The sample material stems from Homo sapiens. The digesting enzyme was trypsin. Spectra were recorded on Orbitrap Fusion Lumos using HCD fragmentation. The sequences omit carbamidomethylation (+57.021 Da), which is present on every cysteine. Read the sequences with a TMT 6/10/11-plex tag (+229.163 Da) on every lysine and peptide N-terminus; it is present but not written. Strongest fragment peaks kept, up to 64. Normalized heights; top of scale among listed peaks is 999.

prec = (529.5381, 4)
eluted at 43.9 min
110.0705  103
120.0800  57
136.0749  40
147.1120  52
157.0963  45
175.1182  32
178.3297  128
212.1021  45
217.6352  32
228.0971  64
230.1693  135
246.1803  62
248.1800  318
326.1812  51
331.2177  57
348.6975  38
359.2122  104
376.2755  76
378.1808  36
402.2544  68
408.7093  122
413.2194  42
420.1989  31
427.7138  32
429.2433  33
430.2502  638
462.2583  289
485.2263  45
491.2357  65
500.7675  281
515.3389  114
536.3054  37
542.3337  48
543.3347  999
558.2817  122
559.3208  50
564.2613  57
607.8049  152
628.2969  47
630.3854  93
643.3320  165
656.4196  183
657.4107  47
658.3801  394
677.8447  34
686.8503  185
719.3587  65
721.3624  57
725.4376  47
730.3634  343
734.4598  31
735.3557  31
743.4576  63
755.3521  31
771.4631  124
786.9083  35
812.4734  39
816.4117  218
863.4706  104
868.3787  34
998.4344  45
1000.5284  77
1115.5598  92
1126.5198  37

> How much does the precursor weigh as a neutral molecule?
With 1.00728 as the proton mass, (m/z − 1.00728) × 4 = 2114.123 Da.

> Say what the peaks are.
y1: 376.2755
y6: 863.4706
y7: 1000.5284
y7^2: 500.7675
y8: 1115.5598
y8^2: 558.2817
y10^2: 643.3320
y11^2: 686.8503
y12^2: 730.3634
y13^2: 786.9083
b1: 359.2122
b2: 430.2502
b3: 543.3347
b4: 656.4196
b5: 743.4576
y11-H2O^2: 677.8447
y12-H2O^2: 721.3624
b5-H2O: 725.4376
b6-H2O: 812.4734
a1: 331.2177
a2: 402.2544
a3: 515.3389
Imm-H: 110.0705
cleaved tag: 230.1693

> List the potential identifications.
EALLSSAVDHGSDEVK
P(correct): 99%

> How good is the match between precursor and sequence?
With a calculated m/z of 529.5388, the error comes to -1.3 ppm.

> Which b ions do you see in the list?
b1, b2, b3, b4 and b5.

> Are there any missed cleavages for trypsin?
No.

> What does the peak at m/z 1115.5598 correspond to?
The peak at m/z 1115.5598 is y8: the last 8 residues (DHGSDEVK), charge 1+.